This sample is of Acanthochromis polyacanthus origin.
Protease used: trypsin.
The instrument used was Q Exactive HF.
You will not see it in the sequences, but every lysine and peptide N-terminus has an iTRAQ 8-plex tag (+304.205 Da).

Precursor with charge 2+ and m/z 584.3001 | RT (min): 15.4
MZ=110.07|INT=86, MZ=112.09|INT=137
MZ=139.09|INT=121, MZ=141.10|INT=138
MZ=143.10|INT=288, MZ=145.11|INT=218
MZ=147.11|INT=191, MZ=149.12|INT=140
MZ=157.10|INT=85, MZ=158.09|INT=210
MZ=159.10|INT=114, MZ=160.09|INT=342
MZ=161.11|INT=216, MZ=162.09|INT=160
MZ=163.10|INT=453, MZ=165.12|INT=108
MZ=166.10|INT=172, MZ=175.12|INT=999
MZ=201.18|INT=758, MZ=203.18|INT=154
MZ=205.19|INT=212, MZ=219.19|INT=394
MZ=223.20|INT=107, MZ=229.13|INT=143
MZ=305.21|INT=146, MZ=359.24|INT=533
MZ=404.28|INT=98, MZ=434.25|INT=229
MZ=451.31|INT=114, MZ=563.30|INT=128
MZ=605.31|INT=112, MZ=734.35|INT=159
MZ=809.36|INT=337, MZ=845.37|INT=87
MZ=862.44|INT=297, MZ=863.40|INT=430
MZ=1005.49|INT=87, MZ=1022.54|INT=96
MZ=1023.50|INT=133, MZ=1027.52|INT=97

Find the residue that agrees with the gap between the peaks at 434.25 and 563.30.
The separation is 129.05, consistent with glutamate (E) at residue mass 129.04.

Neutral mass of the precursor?
1166.586 Da; that is (m/z − 1.00728) times 2.

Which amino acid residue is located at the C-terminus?
Arginine, symbol R.

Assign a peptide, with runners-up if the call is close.
EEMDIAR (prob. 99%)

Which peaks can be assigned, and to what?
{"175.12": "y1", "359.24": "y3", "605.31": "y5", "734.35": "y6", "434.25": "b1", "563.30": "b2", "809.36": "b4", "158.09": "y1-NH3", "229.13": "y2-NH3", "112.09": "immonium R-NH3"}